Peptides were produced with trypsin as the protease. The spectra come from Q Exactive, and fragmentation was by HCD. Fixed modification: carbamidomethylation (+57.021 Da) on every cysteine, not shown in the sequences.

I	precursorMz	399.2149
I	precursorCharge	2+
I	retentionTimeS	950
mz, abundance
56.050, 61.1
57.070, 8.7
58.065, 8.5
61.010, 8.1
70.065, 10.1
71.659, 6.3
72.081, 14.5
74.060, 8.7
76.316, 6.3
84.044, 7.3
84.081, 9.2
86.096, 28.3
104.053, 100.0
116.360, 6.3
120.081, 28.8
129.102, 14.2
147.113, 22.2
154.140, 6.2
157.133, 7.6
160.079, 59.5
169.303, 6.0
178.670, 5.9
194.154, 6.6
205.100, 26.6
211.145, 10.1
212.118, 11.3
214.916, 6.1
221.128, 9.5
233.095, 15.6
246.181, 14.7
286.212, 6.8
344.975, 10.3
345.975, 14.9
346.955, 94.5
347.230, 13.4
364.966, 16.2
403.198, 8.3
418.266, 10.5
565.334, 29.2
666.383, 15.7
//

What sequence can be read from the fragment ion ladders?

Precursor: m/z 399.2149; charge: 2+; neutral mass: 796.415 Da.

y series, read from the C-terminus, starting from water plus a proton (19.018):
y1 147.113: +128.095 = K
y2 246.181: +99.068 = V
y3 347.230: +101.049 = T
y4 418.266: +71.036 = A
y5 565.334: +147.068 = F
y6 666.383: +101.049 = T
From: last y ion; to: whole peptide (MH+); difference: 131.04 = M

This spectrum was matched to MTFATVK, which has a computed mass of 796.415 Da.

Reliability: near certain
Peak assignments: 72.081: imm. V; 74.060: imm. T; 84.081: imm. K-NH3; 104.053: imm. M; 120.081: imm. F; 129.102: y1-H2O; 147.113: y1; 205.100: a2; 233.095: b2; 246.181: y2; 347.230: y3; 418.266: y4; 565.334: y5; 666.383: y6